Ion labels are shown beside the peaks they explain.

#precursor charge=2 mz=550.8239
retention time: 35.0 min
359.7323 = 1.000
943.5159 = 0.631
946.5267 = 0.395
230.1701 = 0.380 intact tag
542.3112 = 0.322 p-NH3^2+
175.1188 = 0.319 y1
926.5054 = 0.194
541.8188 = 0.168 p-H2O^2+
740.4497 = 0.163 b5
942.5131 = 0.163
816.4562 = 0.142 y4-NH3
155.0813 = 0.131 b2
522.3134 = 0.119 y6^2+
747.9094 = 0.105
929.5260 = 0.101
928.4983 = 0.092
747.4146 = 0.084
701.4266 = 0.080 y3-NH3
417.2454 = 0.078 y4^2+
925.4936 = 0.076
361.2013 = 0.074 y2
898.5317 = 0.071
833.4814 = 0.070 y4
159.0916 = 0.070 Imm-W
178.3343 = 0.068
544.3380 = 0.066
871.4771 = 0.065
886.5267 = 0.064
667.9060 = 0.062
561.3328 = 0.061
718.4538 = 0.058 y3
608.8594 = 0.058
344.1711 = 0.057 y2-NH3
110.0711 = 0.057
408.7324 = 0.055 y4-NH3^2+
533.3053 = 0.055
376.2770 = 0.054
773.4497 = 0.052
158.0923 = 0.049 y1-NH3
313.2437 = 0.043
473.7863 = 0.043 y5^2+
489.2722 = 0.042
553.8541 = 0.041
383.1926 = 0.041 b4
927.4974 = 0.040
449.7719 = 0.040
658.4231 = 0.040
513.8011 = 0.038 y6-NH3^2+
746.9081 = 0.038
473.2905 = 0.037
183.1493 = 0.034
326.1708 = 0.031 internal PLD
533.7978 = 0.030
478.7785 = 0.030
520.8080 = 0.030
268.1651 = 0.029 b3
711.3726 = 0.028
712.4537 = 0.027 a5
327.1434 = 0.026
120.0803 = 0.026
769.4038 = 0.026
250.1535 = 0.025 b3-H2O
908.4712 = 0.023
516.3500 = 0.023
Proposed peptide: GPLDK[+229.1629]WR
Reliability: almost certain
Calculated mass: 1099.6341 Da
Precursor error: -0.8 ppm
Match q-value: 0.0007

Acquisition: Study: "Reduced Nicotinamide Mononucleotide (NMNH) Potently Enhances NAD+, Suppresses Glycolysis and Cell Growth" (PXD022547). This one is from Homo sapiens. Conditions of this sample: material: cultured cells. Digestion enzyme: trypsin. Run on Orbitrap Fusion Lumos, fragmented with HCD.